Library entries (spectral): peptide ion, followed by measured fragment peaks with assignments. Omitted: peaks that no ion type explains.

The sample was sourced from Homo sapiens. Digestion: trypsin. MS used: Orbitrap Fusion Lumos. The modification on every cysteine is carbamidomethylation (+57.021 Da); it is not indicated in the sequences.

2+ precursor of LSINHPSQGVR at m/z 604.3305
110.0717	13	immonium H
158.0909	2	y1-17
173.1279	3	a2
175.1201	11	y1
183.1134	2	b2-18
201.1239	9	b2
228.1347	3	internal-IN
252.1094	7	internal-NH
257.1599	2	y2-17
296.1996	7	b3-18
315.1662	3	internal-SIN
331.2078	2	y3
365.1940	3	internal-INH
381.7050	3	y7-18^2
390.7118	15	y7^2
428.2516	3	b4
439.2171	2	y8-17^2
447.7318	14	y8^2
452.2242	2	internal-SINH
459.2718	2	y4
495.7626	4	y9-17^2
504.2727	11	y9^2
537.3177	18	a5
539.2801	5	y10-17^2
546.2988	4	y5
547.7886	18	y10^2
565.3121	19	b5
595.3296	10	p-18^2
595.8127	43	p-17^2
626.3295	2	y6-17
643.3536	100	y6
780.4158	23	y7
860.4218	3	b8-17
877.4267	4	y8-17
894.4542	19	y8
934.4652	4	b9
1007.5440	4	y9
Estimated probability: 0.99

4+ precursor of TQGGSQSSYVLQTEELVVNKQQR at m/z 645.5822
101.0711	10	immonium Q
136.0759	96	immonium Y
175.1197	9	y1
185.1646	13	internal-VL-28
186.0855	5	internal-QG
198.0861	6	internal-SQ-18
212.1017	6	b2-18
213.1583	7	internal-VL
216.0986	9	internal-SQ
223.1078	8	internal-SY-28
230.1140	29	b2
231.0960	5	internal-TE
235.1452	12	internal-YV-28
242.1499	19	internal-LQ
251.1015	6	internal-SY
259.0912	5	internal-EE
263.1389	8	internal-YV
303.1761	8	y2
344.1551	7	b4
360.1406	13	internal-TEE
413.1752	6	b5-18
431.2428	15	y3
436.2618	8	y7^2
473.2256	7	internal-TEEL
492.8005	9	y8^2
541.2343	6	b6-18
557.3255	10	y9^2
559.2444	8	b6
559.3314	11	y4
621.8414	18	y10^2
628.2715	18	b7-18
663.3591	6	y11-18^2
663.8569	7	y11-17^2
672.3668	71	y11^2
715.2996	37	b8-18
716.2896	10	b8-17
727.3945	33	y12-18^2
727.8865	60	y12-17^2
733.3115	15	b8
736.3965	61	y12^2
772.4429	56	y6
783.9335	11	y13-18^2
784.4291	16	y13-17^2
792.9390	100	y13^2
833.9661	11	y14-17^2
842.4743	46	y14^2
871.5120	41	y7
878.3658	22	b9-18
879.3543	12	b9-17
896.3745	17	b9
924.0061	22	y15^2
967.5305	11	y16^2
977.4380	10	b10-18
984.5982	23	y8
995.4454	9	b10
1011.0290	6	y17^2
1113.6360	19	y9
1242.6890	13	y10
1343.7340	22	y11
Estimated probability: 0.99

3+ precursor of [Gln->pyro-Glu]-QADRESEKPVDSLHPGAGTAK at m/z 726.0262
110.0718	15	immonium H
129.1027	34	y1-18
130.0869	9	y1-17
147.1133	16	y1
169.1337	9	internal-PV-28
187.0717	2	internal-AD
197.1285	7	internal-PV
218.1509	9	y2
226.1197	3	internal-PGA
312.1572	11	internal-PVD
319.1978	3	y3
338.1842	3	internal-SLH
369.6985	12	y8^2
376.2194	3	y4
384.1880	2	internal-PGAGT
399.1880	3	internal-PVDS
447.2601	3	y5
454.2087	3	b4
469.7551	7	y10^2
504.2792	12	y6
512.7400	11	b9^2
527.2756	4	y11^2
562.2743	9	b10^2
583.2407	4	b5
601.3317	100	y7
616.3278	3	y13-18^2
619.7820	10	b11^2
620.2854	10	b11^2 iso1
625.3303	25	y13^2
626.9961	4	y18^3
649.3297	7	internal-PVDSLH
663.3042	3	b12^2
670.2809	6	b6
719.8468	4	b13^2
720.0249	21	p-18^3
720.3574	40	p-17^3
738.3917	24	y8
771.3286	7	a7
779.3752	7	b14-18^2
779.8630	8	b14-17^2
788.3752	61	b14^2
799.3203	33	b7
851.4725	6	y9
900.9292	4	b17^2
927.4181	51	b8
938.5104	16	y10
970.9512	7	b19-18^2
979.9677	5	b19^2
1006.4810	6	b20-18^2
1015.4940	13	b20^2
1015.9870	18	b20^2 iso1
1024.4930	7	y20-17^2
1053.5310	19	y11
1123.5370	3	b10
1152.5870	6	y12
1238.5660	12	b11
1249.6600	12	y13
1438.6720	9	b13
Estimated probability: 0.99

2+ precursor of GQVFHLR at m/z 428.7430
110.0719	6	immonium H
120.0814	7	immonium F
158.0930	5	a2
169.0614	33	b2-17
175.1196	23	y1
186.0879	100	b2
219.1501	5	internal-VF-28
247.1440	2	internal-VF
251.1510	3	internal-HL
268.1337	3	b3-17
271.1766	2	y2-17
285.1562	9	b3
286.6698	16	y4^2
288.2040	21	y2
336.2041	11	y5^2
384.2043	6	internal-VFH
391.7211	25	y6-17^2
398.2207	3	internal-FHL
408.2372	6	y3-17
420.2315	4	p-17^2
425.2634	47	y3
497.2880	2	internal-VFHL
541.2900	1	a5
555.3072	6	y4-17
569.2857	1	b5
572.3322	100	y4
654.3741	6	y5-17
671.4009	89	y5
782.4331	2	y6-17
Estimated probability: 0.99

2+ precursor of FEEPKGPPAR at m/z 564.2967
102.0546	4	immonium E
120.0814	18	immonium F
158.0918	3	y1-17
175.1196	21	y1
226.1558	27	internal-PK
249.1243	39	a2
259.0930	4	internal-EE
277.1193	64	b2
283.1775	3	internal-PKG
313.1929	8	y6^2
343.2103	3	y3
361.7202	68	y7^2
378.1658	2	a3
406.1624	15	b3
417.2367	63	y8-18^2
426.2417	9	y8^2
440.2632	20	y4
480.2579	2	y5-17
481.7552	3	y9-18^2
490.7638	9	y9^2
497.2844	58	y5
625.3817	13	y6
631.3174	2	b5
688.3301	4	b6
705.4044	5	y7-17
722.4327	100	y7
833.4578	3	y8-18
851.4760	26	y8
953.4849	4	b9
980.5195	3	y9
Estimated probability: 0.99